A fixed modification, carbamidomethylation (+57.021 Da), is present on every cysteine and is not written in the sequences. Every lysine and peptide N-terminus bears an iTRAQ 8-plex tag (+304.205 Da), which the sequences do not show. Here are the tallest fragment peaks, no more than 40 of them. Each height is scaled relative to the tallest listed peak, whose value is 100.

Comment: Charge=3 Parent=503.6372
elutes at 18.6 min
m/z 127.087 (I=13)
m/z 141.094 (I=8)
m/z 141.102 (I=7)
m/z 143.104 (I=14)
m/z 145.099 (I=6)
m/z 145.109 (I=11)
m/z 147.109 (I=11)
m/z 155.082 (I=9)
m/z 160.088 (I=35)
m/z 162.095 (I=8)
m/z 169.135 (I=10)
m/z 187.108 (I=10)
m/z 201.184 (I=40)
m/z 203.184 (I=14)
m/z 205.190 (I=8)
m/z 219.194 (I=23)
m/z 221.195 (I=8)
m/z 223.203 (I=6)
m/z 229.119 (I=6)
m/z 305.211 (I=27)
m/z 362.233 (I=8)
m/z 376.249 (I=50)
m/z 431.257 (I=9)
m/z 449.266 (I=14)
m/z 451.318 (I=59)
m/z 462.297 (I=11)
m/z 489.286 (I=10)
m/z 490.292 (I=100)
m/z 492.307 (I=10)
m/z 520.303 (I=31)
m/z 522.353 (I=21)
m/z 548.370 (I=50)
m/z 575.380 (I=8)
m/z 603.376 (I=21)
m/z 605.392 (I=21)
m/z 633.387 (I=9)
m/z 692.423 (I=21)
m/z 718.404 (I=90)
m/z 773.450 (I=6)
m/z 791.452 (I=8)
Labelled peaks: 451.318 [y1], 548.370 [y2], 605.392 [y3], 692.423 [y4], 376.249 [b1], 490.292 [b2], 603.376 [b3], 718.404 [b4], 462.297 [a2], 575.380 [a3], 127.087 [int. GP-CO], 155.082 [int. GP], 187.108 [int. VS], 229.119 [int. ID], 305.211 [whole tag]
Candidates, best first:
  ANIDVSGPK, 90%
Elemental formula: C52[13C]14H113N17[15N]2O20
Calculated monoisotopic mass: 1507.8820 Da
Error: +5.2 ppm
Intensity explained: 60%
Bond coverage: 8 of 8
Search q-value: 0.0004
Stretches of unproven order: none

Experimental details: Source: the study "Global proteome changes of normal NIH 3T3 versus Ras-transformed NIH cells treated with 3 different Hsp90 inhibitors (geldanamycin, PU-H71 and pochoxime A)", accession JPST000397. The biological source of the sample is Mus musculus. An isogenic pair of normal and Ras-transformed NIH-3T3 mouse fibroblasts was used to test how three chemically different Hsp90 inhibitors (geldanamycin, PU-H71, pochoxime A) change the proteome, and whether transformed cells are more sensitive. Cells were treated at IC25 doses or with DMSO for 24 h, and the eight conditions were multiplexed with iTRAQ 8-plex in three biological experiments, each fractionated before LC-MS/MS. Recorded for this sample: material: cultured fibroblast cells; time: 24 h treatment; medium: DMEM with 10% fetal bovine serum; mixed in run: normal NIH-3T3 and Ras-transformed NIH-3T3 cells treated with vehicle (DMSO), geldanamycin, PU-H71 or pochoxime A. The enzyme used for digestion was trypsin. The instrument in this experiment was TripleTOF 5600.